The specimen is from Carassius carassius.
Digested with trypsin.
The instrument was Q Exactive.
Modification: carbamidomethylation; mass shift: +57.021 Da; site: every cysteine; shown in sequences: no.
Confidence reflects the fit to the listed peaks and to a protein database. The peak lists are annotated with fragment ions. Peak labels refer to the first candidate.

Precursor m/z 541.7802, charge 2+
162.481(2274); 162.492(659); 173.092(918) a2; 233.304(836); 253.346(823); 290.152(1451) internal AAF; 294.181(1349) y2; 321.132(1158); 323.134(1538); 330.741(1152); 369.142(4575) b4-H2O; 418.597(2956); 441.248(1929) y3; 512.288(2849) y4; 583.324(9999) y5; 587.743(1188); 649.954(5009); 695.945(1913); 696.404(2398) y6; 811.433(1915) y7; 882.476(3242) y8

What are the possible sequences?
- EAADIAAFFK 0.99

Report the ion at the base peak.
m/z 583.324 is assigned as y5, that is, the last 5 residues (AAFFK), charge 1+.